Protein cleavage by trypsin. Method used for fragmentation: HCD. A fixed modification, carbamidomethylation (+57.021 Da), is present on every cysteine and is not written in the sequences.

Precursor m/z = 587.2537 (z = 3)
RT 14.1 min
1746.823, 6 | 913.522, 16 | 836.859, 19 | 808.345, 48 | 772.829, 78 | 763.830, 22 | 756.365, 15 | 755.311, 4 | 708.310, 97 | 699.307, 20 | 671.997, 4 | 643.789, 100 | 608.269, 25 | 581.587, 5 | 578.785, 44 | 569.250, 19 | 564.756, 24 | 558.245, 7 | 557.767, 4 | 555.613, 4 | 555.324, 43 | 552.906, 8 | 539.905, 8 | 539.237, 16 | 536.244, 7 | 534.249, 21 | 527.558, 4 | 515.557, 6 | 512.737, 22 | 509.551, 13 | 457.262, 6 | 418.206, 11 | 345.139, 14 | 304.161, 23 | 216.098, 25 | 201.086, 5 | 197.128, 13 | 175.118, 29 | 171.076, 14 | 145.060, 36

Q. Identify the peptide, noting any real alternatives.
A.
1. SGAEEASGHRQ(+0.98)DTEER | 99%

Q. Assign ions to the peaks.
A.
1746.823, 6 n/a | 913.522, 16 n/a | 836.859, 19 y15(2+) | 808.345, 48 y14(2+) | 772.829, 78 y13(2+) | 763.830, 22 y13-H2O(2+) | 756.365, 15 n/a | 755.311, 4 n/a | 708.310, 97 y12(2+) | 699.307, 20 y12-H2O(2+) | 671.997, 4 n/a | 643.789, 100 y11(2+) | 608.269, 25 y10(2+) | 581.587, 5 n/a | 578.785, 44 n/a | 569.250, 19 n/a | 564.756, 24 y9(2+) | 558.245, 7 y15(3+) | 557.767, 4 n/a | 555.613, 4 n/a | 555.324, 43 n/a | 552.906, 8 n/a | 539.905, 8 n/a | 539.237, 16 y14(3+) | 536.244, 7 y8(2+) | 534.249, 21 y4 | 527.558, 4 n/a | 515.557, 6 y13(3+) | 512.737, 22 n/a | 509.551, 13 n/a | 457.262, 6 n/a | 418.206, 11 n/a | 345.139, 14 b4 | 304.161, 23 y2 | 216.098, 25 b3 | 201.086, 5 internal AE | 197.128, 13 n/a | 175.118, 29 y1 | 171.076, 14 n/a | 145.060, 36 b2